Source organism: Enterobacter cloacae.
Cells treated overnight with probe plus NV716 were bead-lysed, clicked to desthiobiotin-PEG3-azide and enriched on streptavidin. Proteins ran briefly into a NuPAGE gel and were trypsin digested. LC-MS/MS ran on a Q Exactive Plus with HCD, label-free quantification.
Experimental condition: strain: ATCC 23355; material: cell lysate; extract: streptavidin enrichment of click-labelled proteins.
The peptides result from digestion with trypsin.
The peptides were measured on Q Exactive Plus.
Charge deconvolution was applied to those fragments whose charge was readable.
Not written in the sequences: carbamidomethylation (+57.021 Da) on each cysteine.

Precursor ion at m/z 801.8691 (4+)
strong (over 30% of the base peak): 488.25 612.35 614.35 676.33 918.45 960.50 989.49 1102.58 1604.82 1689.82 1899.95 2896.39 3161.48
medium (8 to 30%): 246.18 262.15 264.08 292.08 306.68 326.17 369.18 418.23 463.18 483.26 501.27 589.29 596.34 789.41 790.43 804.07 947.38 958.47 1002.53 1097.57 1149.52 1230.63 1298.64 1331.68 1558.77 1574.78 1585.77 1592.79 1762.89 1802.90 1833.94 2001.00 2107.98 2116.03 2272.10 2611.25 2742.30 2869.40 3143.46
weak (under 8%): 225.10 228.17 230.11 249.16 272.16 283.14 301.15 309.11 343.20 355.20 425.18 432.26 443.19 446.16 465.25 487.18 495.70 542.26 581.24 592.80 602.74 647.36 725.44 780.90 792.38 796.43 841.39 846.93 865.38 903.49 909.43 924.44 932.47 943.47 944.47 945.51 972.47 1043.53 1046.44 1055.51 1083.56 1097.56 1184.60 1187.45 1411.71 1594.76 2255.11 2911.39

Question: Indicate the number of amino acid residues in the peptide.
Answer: It has 29 residues.

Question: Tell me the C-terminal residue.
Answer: Lysine [K].

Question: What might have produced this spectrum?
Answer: CMK[+43.0058]MAMHGVDTPIDYLNSHGTSTPVGDVK (0.90)

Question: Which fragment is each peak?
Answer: 228.17 [y2-H2O]; 246.18 [y2]; 264.08 [a2]; 292.08 [b2]; 326.17 [int PID]; 343.20 [y3-H2O]; 355.20 [int TPVG]; 369.18 [int PVGD]; 418.23 [y4]; 446.16 [b3-NH3]; 463.18 [b3]; 487.18 [b8-NH3^2]; 495.70 [b8^2]; 592.80 [y12^2]; 596.34 [y6-H2O]; 602.74 [b10^2]; 614.35 [y6]; 903.49 [y9]; 943.47 [y10-NH3]; 960.50 [y10]; 1097.56 [y11]; 1184.60 [y12]; 1187.45 [b10-NH3]; 1298.64 [y13]; 1411.71 [y14]; 1574.78 [y15]; 1689.82 [y16]; 1802.90 [y17]; 1899.95 [y18]; 2001.00 [y19]; 2116.03 [y20]; 2255.11 [y22-NH3]; 2272.10 [y22]; 2611.25 [y25]; 2742.30 [y26]; 2896.39 [y27-NH3]

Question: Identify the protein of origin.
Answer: 3-oxoacyl-[acyl-carrier-protein] synthase 1 (fabB, A0AAW6S014), residues 279 to 307 (other genes whose proteins hold it: 6).

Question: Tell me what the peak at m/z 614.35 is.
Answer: mz=614.35; ion=y6; description=the last 6 residues (PVGDVK), charge 1+

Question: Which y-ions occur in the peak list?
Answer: y2, y4, y6, y9, y10, y11, y12, y13, y14, y15, y16, y17, y18, y19, y20, y22, y25 and y26.

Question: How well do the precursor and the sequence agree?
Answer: Error in ppm: -1.1 (calculated m/z 801.8700).